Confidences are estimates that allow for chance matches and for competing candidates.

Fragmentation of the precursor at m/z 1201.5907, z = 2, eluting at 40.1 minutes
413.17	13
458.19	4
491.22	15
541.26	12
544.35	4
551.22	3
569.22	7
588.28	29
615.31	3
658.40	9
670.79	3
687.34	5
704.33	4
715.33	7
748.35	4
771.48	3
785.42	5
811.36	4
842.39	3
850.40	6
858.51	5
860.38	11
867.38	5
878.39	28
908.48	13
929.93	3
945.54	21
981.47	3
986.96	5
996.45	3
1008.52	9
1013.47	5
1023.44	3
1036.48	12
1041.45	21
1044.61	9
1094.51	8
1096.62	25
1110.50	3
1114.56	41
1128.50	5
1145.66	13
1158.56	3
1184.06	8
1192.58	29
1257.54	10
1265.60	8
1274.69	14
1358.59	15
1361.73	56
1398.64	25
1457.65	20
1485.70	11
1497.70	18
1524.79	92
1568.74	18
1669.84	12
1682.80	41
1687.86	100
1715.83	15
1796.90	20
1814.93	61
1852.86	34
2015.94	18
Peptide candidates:
1. SSPDAEKYYSETVSSLNNVLAK [near certain]
Formula: C104H164N26O39 | Observed mass: 2401.167 Da | Residues whose order the peaks leave open: P3-D4, L20-K22
Fragment assignments:
413.17,int(PDAE)
458.19,b5
541.26,int(PDAEK)
544.35,y5
569.22,b6-H2O
658.40,y6
670.79,b12-H2O²⁺
704.33,int(PDAEKY)
715.33,b7
771.48,y7
850.40,a8
858.51,y8
860.38,b8-H2O
878.39,b8
908.48,y16²⁺
929.93,b17²⁺
945.54,y9
986.96,b18²⁺
1008.52,y18²⁺
1023.44,b9-H2O
1036.48,b19²⁺
1041.45,b9
1044.61,y10
1114.56,y20²⁺
1128.50,b10
1145.66,y11
1192.58,prec-H2O²⁺
1257.54,b11
1274.69,y12
1358.59,b12
1361.73,y13
1457.65,b13
1524.79,y14
1669.84,y15-H2O
1687.86,y15

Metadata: The biological material was derived from Arabidopsis thaliana. The study asks how loss of ABC1 atypical kinases changes the protein composition of chloroplast plastoglobules and thylakoids in Arabidopsis. Wild type and null mutants abc1k1, abc1k3 and abc1k6 were grown on soil, and plastoglobule and thylakoid proteins were separated on two gels (biological replicates). Each lane was cut into gel slices and analysed by label-free LC-MS/MS. Sample conditions: strain: Col-0; time: 2.5 weeks growth; medium: soil, 16 hour photoperiod. The proteins underwent trypsin digestion. Spectra from Q Exactive.